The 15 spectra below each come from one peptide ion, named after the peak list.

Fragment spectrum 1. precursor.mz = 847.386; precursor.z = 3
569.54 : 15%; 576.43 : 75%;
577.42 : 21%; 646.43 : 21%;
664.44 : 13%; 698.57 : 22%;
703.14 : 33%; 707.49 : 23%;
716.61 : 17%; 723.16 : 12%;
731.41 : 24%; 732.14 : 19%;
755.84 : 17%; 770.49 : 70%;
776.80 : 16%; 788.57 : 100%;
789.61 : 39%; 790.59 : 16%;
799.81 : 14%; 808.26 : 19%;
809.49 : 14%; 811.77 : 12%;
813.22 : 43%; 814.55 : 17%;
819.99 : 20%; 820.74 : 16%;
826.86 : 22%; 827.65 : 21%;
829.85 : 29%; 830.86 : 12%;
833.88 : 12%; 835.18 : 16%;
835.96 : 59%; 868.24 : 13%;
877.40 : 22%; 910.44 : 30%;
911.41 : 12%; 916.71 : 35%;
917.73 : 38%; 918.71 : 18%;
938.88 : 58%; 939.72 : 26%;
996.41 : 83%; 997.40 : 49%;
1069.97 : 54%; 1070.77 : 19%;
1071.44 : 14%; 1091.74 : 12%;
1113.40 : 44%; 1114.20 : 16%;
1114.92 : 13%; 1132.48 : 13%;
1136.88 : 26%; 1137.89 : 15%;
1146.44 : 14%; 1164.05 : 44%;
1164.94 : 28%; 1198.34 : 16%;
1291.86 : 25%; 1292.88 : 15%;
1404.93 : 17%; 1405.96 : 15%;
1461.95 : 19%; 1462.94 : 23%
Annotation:
576.43 → y5
788.57 → y7 +PD
916.71 → y9 +AG
1136.88 → y11 +GY
917.73 → y17 2+
707.49 → b7
1091.74 → b10 +PTW
1291.86 → b12 +EA
646.43 → b12 2+
1404.93 → b13 +I
703.14 → b13 2+
1461.95 → b14 +G
731.41 → b14 2+
813.22 → b15 2+ +Y
1132.48 → b22 2+
868.24 → b17-H2O 2+
577.42 → y5 isotope
789.61 → y7 isotope
1137.89 → y11 isotope
1292.88 → b12 isotope
1405.96 → b13 isotope
Assignment: VDASGYNPTWEAIGYAGPDPNSMK
Match probability: 90%
Competing matches: none

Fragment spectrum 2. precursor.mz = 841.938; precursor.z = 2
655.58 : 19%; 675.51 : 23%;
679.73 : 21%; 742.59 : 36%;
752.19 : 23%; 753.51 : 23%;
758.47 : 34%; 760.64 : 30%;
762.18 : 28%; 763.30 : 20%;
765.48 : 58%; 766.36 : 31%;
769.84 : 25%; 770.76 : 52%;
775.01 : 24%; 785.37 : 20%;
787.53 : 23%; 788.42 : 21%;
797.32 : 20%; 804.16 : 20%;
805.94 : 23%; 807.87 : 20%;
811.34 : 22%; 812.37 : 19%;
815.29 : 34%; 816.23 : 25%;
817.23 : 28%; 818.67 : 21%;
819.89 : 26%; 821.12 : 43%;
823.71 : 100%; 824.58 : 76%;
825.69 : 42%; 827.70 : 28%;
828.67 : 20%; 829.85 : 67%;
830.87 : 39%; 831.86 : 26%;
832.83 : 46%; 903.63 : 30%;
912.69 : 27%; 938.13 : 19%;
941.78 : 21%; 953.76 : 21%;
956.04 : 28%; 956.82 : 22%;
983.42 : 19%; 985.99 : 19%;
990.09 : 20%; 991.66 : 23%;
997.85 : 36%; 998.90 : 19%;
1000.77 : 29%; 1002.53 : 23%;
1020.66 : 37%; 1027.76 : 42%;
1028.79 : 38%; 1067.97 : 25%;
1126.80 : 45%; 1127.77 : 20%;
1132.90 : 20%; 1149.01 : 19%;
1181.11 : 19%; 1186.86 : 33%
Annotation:
655.58 → y5
742.59 → y6 +S
912.69 → y8 +GI
1027.76 → y9 +D
1126.80 → y10 +V
941.78 → b10
753.51 → b8-H2O
832.83 → prec-H2O 2+
1127.77 → y10 isotope
Assignment: DGATLVVDGISFDFVK
Match probability: 90%
Competing matches: none

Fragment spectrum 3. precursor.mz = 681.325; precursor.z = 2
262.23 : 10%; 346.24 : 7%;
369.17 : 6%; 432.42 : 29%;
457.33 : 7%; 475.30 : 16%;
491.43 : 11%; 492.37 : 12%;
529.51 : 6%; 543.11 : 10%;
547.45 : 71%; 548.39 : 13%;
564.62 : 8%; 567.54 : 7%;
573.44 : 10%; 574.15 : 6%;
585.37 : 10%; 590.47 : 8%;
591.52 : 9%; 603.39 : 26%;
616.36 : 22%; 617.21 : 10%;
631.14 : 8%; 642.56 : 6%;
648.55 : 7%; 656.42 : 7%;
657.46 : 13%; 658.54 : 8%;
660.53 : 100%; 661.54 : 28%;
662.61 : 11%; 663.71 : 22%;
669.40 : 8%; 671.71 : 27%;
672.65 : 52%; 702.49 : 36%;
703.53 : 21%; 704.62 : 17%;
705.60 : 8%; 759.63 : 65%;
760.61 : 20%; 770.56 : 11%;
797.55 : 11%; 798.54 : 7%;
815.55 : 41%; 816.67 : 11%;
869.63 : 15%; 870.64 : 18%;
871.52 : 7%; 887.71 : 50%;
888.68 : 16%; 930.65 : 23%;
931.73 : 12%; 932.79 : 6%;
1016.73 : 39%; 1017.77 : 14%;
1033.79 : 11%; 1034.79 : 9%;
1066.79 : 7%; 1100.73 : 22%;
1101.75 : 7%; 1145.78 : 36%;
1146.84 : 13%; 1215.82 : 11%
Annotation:
262.23 → y2 +DK
432.42 → y4 +GL
547.45 → y5 +D
660.53 → y6 +I
759.63 → y7 +V
887.71 → y8 +Q
1016.73 → y9 +E
1145.78 → y10 +E
573.44 → y10 2+
631.14 → y11 2+ +D
346.24 → b3 +TDE
475.30 → b4 +E
603.39 → b5 +Q
702.49 → b6 +V
815.55 → b7 +I
930.65 → b8 +D
1100.73 → b10 +GL
1215.82 → b11 +D
529.51 → y5-H2O
642.56 → y6-H2O
869.63 → y8-H2O
870.64 → y8-NH3
457.33 → b4-H2O
585.37 → b5-H2O
797.55 → b7-H2O
672.65 → prec-H2O 2+
548.39 → y5 isotope
661.54 → y6 isotope
703.53 → b6 isotope
760.61 → y7 isotope
816.67 → b7 isotope
871.52 → y8-NH3 isotope
888.68 → y8 isotope
931.73 → b8 isotope
1017.77 → y9 isotope
1101.75 → b10 isotope
1146.84 → y10 isotope
Assignment: TDEEQVIDGLDK
Match probability: 99%
Competing matches: none

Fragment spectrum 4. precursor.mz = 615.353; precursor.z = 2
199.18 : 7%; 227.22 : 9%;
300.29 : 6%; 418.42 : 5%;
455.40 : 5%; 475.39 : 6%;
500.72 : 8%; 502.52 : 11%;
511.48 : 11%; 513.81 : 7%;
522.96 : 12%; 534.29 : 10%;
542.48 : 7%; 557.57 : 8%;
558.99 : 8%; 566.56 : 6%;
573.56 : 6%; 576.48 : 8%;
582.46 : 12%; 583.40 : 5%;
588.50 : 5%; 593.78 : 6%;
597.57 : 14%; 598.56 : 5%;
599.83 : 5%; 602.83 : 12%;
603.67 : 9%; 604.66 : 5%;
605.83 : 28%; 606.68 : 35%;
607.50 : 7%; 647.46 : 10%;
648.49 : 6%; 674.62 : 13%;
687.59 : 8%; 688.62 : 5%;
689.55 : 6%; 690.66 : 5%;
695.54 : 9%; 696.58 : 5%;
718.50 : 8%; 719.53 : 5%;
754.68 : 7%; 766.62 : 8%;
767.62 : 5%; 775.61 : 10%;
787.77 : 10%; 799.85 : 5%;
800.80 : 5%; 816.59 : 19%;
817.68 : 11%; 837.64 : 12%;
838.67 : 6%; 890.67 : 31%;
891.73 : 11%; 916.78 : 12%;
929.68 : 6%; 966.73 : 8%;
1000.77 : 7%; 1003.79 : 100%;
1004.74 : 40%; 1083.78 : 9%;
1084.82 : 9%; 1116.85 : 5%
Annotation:
418.42 → y4
775.61 → y7 +DEL
890.67 → y8 +D
1003.79 → y9 +L
502.52 → y9 2+
1116.85 → y10 +L
558.99 → y10 2+
227.22 → b2 +IL
455.40 → b4 +LD
1083.78 → b10
300.29 → y3-NH3
966.73 → b9-H2O
606.68 → prec-H2O 2+
891.73 → y8 isotope
1004.74 → y9 isotope
Assignment: ILLDDELTAVK
Match probability: 99%
Competing matches: none

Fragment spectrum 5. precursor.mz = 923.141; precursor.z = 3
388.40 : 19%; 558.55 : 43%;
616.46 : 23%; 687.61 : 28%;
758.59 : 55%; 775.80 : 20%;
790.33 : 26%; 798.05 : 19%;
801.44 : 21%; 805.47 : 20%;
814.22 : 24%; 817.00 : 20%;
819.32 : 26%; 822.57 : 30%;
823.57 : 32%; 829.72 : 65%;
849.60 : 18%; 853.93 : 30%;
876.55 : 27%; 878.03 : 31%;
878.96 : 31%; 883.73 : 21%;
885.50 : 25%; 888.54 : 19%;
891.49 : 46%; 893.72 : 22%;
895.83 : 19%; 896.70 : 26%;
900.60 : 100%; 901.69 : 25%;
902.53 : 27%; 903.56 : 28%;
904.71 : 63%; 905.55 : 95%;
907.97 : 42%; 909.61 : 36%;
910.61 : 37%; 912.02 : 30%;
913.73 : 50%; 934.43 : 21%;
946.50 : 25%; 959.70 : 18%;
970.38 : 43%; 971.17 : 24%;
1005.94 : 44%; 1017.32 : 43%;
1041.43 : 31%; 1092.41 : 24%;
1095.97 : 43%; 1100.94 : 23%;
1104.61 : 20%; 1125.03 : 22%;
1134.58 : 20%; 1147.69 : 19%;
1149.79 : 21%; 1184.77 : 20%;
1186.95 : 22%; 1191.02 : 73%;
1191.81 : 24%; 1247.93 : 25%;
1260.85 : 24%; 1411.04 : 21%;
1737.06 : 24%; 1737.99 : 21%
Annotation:
388.40 → y3 +LQK
558.55 → y5 +GI
687.61 → y6 +E
758.59 → y7 +A
900.60 → y9 +AA
1100.94 → y11 +SI
823.57 → b7
878.03 → b16 2+
934.43 → b17 2+ +I
970.38 → b18 2+ +A
1005.94 → b19 2+ +A
1041.43 → b20 2+ +A
1191.02 → b23 2+ +EGI
883.73 → y9-NH3
805.47 → b7-H2O
829.72 → y8 or y16 2+
901.69 → y9 isotope
Assignment: VLYNAYVDGDLSVEESIAAAEGILQK
Match probability: 90%
Competing matches: none

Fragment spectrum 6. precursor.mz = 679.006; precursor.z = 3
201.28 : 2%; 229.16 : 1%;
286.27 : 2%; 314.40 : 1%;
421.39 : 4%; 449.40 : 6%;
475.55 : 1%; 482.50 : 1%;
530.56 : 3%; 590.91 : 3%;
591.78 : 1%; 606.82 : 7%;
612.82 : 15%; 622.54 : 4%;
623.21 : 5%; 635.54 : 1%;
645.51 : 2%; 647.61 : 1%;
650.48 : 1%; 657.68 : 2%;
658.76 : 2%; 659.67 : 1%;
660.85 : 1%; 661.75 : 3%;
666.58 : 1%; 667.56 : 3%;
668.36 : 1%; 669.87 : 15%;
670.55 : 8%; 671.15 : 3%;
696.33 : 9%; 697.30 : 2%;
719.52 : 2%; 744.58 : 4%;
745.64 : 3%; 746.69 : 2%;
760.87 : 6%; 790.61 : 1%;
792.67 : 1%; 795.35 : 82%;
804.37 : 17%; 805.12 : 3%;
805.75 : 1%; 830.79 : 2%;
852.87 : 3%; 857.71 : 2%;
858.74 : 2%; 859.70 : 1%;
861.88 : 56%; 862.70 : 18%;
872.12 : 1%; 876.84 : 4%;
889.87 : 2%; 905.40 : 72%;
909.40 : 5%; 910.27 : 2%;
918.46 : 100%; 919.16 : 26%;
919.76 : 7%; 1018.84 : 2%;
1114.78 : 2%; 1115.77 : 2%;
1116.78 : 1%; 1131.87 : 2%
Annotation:
918.46 → y8
622.54 → y11 2+ +PLD
696.33 → y12 2+ +F
804.37 → y14 2+ +SE
861.88 → y15 2+ +D
645.51 → b6
795.35 → y14-H2O 2+ or y14-NH3 2+
Assignment: SLIDSEFPLDKAEDAWAK
Match probability: 99%
Competing matches: none

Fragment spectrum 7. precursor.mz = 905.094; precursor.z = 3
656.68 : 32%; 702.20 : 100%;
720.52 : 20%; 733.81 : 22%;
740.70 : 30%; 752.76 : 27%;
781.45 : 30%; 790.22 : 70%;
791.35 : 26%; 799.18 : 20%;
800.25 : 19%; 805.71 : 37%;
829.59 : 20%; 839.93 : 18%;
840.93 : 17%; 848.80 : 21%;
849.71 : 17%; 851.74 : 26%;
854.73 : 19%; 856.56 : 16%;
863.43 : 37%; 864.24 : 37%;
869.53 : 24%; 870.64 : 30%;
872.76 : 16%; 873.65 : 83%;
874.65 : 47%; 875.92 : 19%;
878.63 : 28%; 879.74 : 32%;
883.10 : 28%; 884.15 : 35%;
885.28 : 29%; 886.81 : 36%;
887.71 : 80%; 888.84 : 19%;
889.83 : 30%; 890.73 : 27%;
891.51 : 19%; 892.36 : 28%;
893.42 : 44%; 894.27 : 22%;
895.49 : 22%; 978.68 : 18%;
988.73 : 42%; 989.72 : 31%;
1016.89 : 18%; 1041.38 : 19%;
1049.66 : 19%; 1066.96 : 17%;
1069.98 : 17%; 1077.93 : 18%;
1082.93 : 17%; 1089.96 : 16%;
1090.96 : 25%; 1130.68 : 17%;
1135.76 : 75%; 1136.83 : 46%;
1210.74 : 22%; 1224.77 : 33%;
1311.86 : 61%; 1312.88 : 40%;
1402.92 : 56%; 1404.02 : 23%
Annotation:
873.65 → y8
988.73 → y9 +D
1135.76 → y10 +F
1402.92 → y13 +PAV
702.20 → y13 2+
752.76 → y14 2+ +T
1210.74 → b10
1311.86 → b11 +T
656.68 → b11 2+
740.70 → b13 2+ +PA
790.22 → b14 2+ +V
863.43 → b15 2+ +F
856.56 → y8-NH3
878.63 → b8-NH3
854.73 → b15-H2O 2+
874.65 → y8 isotope
989.72 → y9 isotope
1136.83 → y10 isotope
1312.88 → b11 isotope
1404.02 → y13 isotope
Assignment: DRPDPVTNEWTPAVFDPAAVDNMR
Match probability: 90%
Competing matches: none

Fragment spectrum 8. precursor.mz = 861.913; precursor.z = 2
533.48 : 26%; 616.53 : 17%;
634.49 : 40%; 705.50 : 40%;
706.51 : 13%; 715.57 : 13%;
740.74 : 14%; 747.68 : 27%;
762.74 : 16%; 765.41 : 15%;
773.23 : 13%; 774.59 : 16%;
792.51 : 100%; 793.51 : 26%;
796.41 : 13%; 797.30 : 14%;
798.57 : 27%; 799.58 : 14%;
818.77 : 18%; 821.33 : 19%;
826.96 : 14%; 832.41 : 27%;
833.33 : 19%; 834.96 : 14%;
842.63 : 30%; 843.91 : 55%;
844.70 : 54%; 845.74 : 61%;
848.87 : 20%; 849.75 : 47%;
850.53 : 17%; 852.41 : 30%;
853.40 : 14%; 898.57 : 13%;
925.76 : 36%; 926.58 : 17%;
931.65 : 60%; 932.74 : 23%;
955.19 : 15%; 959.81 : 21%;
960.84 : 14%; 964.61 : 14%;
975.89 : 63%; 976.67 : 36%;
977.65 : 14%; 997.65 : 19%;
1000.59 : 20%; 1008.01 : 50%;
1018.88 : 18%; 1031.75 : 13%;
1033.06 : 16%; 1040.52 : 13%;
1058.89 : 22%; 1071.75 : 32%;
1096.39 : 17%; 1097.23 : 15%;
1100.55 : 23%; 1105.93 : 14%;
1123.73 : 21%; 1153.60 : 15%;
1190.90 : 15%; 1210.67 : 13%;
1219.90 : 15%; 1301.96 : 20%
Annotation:
533.48 → y4
634.49 → y5 +T
705.50 → y6 +A
792.51 → y7 +S
976.67 → y9 +LA
1123.73 → y10 +F
747.68 → b6
931.65 → b8 +LA
1190.90 → b11 +SAT
842.63 → b7-H2O
1000.59 → b9-H2O
1071.75 → b10-H2O
852.41 → prec-H2O 2+
706.51 → y6 isotope
793.51 → y7 isotope
932.74 → b8 isotope
977.65 → y9 isotope
Assignment: EVLEEFLASATDQDR
Match probability: 99%
Competing matches: none

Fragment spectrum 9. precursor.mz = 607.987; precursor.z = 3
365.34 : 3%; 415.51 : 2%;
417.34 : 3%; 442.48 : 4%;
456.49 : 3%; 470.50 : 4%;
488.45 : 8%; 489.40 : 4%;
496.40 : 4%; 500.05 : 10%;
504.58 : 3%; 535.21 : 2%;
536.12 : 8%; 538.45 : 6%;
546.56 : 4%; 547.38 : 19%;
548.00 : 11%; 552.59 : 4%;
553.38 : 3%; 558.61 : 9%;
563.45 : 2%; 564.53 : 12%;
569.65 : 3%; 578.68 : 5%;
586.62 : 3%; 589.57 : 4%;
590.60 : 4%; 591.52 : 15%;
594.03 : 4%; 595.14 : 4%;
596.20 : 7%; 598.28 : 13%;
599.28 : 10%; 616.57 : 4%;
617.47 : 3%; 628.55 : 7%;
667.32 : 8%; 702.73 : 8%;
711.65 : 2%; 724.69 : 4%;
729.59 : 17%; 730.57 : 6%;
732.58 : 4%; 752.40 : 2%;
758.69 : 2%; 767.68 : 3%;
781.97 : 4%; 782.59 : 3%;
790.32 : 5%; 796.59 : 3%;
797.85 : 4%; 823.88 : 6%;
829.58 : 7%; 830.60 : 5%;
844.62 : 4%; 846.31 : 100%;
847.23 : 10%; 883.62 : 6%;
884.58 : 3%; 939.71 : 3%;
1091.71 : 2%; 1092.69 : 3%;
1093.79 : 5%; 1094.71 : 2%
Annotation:
667.32 → y5
796.59 → y6 +E
883.62 → y7 +S
1093.79 → y9 +PL
547.38 → y9 2+
598.28 → y10 2+ +T
628.55 → b6
729.59 → b7 +T
939.71 → b9 +PL
846.31 → b15 2+
564.53 → b15 3+
730.57 → b7 isotope
884.58 → y7 isotope
1094.71 → y9 isotope
Assignment: GLKDTITPLSEYEDKL
Match probability: 99%
Competing matches: none

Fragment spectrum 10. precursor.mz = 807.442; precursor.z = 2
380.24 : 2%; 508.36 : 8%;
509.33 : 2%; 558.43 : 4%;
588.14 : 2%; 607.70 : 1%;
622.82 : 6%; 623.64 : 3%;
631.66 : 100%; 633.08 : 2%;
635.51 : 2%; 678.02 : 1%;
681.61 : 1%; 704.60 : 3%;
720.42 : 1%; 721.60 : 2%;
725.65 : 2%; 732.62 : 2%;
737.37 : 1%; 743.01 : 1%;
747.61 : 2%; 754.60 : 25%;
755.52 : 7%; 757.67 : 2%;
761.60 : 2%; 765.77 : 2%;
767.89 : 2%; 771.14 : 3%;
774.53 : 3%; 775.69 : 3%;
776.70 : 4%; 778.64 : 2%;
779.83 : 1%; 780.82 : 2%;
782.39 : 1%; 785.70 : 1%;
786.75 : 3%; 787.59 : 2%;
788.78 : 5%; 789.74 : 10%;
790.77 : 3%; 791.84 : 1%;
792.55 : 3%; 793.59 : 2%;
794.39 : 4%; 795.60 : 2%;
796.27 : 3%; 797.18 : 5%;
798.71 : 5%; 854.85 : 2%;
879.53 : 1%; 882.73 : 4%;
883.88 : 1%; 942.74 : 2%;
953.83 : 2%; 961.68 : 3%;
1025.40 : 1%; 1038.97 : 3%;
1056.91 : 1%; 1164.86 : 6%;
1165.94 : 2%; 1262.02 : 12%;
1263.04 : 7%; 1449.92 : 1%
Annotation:
558.43 → y5
754.60 → y7 +PV
882.73 → y8 +K
1164.86 → y11 +PNA
1262.02 → y12 +P
631.66 → y12 2+
704.60 → a8
798.71 → prec-H2O 2+
755.52 → y7 isotope
883.88 → y8 isotope
1165.94 → y11 isotope
1263.04 → y12 isotope
Assignment: [-17.0265]-QAAVPPNAKPVPSQAR
Match probability: 90%
Competing matches: none

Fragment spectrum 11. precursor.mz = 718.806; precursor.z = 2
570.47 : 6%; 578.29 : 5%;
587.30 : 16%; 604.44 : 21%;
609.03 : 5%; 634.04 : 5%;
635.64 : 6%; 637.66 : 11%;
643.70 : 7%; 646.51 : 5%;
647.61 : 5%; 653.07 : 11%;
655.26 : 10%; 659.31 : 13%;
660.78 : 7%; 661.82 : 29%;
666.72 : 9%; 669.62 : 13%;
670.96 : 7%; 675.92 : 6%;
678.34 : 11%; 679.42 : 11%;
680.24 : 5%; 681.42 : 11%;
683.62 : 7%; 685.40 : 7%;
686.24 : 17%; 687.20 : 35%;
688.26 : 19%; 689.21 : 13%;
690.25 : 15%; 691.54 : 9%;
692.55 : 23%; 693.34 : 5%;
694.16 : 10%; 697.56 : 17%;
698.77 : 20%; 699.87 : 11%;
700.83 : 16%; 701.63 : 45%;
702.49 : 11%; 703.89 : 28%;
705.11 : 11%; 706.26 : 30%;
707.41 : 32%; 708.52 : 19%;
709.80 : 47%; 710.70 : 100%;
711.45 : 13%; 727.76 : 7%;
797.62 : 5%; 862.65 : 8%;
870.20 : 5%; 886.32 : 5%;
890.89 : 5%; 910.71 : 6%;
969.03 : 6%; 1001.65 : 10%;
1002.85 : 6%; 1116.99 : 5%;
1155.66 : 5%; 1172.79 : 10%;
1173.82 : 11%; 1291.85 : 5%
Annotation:
1001.65 → y9
709.80 → prec-H2O 2+
Assignment: YTGNGM[+15.9949]SEEAAYK
Match probability: 90%
Competing matches: none

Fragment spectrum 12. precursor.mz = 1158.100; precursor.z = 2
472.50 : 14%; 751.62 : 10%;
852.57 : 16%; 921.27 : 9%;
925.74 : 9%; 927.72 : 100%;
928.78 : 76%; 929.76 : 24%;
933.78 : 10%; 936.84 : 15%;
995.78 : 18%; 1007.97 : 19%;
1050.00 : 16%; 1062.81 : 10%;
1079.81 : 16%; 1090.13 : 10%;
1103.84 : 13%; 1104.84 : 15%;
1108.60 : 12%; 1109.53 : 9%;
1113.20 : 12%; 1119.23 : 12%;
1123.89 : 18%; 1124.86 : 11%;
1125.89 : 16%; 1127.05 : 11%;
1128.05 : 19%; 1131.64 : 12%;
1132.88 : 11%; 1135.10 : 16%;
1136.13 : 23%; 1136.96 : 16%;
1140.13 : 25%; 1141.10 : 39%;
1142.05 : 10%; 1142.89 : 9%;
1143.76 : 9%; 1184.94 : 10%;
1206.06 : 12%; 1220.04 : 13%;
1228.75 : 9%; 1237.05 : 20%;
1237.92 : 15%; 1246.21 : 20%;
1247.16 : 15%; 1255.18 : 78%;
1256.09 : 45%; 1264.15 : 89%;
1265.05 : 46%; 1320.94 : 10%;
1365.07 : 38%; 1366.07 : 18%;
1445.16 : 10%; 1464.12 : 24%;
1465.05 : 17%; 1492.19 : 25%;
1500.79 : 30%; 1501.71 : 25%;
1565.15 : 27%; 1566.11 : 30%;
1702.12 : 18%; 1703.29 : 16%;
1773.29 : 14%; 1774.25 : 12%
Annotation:
995.78 → y9
1123.89 → y10 +Q
1237.05 → y11 +L
1365.07 → y12 +Q
1464.12 → y13 +V
1565.15 → y14 +T
1702.12 → y15 +H
1773.29 → y16 +A
936.84 → y17 2+ +V
751.62 → b7
852.57 → b8 +T
1079.81 → b10 +VQ
1320.94 → b12 +LQ
933.78 → b9-H2O
1062.81 → b10-NH3
1124.86 → y10 isotope
1237.92 → y11 isotope
1366.07 → y12 isotope
1465.05 → y13 isotope
1566.11 → y14 isotope
1703.29 → y15 isotope
1774.25 → y16 isotope
Assignment: TVQDVAHTVQLQFNNAVGAFR
Match probability: 99%
Competing matches: none

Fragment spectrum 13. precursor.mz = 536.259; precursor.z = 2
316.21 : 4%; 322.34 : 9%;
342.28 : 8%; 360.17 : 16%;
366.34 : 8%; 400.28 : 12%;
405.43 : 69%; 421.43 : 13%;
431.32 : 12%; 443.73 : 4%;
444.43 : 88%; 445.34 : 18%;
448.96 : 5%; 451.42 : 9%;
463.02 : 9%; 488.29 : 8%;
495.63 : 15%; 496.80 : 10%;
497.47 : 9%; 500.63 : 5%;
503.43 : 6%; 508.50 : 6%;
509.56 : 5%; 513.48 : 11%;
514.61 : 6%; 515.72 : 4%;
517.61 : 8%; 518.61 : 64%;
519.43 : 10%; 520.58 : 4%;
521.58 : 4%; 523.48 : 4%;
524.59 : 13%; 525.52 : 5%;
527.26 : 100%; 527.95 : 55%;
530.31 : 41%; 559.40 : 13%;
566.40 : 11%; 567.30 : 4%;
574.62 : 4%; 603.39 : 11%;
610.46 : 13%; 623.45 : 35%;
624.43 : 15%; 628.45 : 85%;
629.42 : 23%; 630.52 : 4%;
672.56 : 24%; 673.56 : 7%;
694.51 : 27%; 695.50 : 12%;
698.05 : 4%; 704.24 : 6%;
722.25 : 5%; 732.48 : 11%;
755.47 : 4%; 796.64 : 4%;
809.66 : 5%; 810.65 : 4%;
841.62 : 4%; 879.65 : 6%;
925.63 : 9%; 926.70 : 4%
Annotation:
444.43 → y4
559.40 → y5 +D
672.56 → y6 +I
809.66 → y7 +H
405.43 → y7 2+
463.02 → y8 2+ +D
400.28 → b3 +FDH
513.48 → b4 +I
628.45 → b5 +D
796.64 → b7 +PA
925.63 → b8 +E
610.46 → b5-H2O
527.26 → prec-H2O 2+
445.34 → y4 isotope
629.42 → b5 isotope
673.56 → y6 isotope
926.70 → b8 isotope
Assignment: FDHIDPAEK
Match probability: 99%
Competing matches: none

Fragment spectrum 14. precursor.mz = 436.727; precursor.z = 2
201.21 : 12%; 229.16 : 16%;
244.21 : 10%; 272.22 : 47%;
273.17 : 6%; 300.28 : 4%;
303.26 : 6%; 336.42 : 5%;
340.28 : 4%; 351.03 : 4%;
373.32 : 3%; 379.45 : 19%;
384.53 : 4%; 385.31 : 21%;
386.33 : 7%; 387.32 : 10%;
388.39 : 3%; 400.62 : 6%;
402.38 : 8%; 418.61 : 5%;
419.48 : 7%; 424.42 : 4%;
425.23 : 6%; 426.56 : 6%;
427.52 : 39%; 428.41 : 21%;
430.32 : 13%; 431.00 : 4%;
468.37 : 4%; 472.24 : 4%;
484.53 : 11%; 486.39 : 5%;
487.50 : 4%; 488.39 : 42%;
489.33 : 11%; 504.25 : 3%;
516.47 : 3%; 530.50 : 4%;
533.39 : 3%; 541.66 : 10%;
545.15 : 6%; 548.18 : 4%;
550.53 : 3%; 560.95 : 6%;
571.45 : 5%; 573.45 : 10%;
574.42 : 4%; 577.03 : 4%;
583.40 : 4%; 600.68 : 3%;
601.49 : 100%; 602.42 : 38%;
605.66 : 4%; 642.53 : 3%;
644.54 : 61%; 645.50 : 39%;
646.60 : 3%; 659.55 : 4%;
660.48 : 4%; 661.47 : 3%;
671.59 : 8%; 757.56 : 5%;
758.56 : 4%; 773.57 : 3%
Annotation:
387.32 → y3 +DPR
488.39 → y4 +T
601.49 → y5 +I
757.56 → y7 +GV
379.45 → y7 2+
385.31 → b4
486.39 → b5 +T
468.37 → b5-H2O
244.21 → a3
272.22 → b3 or y2
427.52 → prec-H2O 2+
386.33 → b4 isotope
388.39 → y3 isotope
489.33 → y4 isotope
602.42 → y5 isotope
Assignment: DGVITDPR
Match probability: 99%
Competing matches: none

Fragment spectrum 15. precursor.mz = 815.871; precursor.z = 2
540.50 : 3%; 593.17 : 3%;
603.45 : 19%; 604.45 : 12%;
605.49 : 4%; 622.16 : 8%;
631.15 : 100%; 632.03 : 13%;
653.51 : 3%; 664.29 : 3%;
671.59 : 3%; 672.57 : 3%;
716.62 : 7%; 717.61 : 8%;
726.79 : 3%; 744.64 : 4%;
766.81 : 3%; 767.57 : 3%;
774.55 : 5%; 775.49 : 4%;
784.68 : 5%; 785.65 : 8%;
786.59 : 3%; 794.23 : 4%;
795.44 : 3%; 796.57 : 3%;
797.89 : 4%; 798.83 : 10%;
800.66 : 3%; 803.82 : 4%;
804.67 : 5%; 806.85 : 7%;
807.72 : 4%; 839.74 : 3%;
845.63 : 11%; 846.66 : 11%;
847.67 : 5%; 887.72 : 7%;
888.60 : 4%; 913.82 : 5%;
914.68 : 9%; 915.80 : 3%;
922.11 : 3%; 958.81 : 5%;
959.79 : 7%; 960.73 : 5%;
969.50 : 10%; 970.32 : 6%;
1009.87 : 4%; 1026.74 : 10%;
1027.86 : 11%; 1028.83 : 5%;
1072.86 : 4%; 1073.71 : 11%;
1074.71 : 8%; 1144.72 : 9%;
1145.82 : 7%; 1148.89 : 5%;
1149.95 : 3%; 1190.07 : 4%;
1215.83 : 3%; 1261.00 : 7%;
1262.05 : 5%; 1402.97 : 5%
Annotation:
774.55 → y6
887.72 → y7 +L
1073.71 → y8 +W
1144.72 → y9 +A
1215.83 → y10 +A
744.64 → b7
540.50 → b6-H2O
888.60 → y7 isotope
1074.71 → y8 isotope
1145.82 → y9 isotope
Assignment: TQDAAAWLDYFDSK
Match probability: 90%
Competing matches: none

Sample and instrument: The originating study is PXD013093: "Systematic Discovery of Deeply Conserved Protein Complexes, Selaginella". Species of origin: Selaginella moellendorffii. Co-fractionation mass spectrometry of a native protein extract from the spike moss Selaginella moellendorffii to discover conserved protein complexes. One extract from green tissue was separated by size exclusion chromatography and by a triple-column ion exchange series, and each fraction was analysed by LC-MS/MS. Digestion enzyme: trypsin. Data acquired on Orbitrap Fusion Lumos. Expect fragment mass errors of up to 0.5 m/z.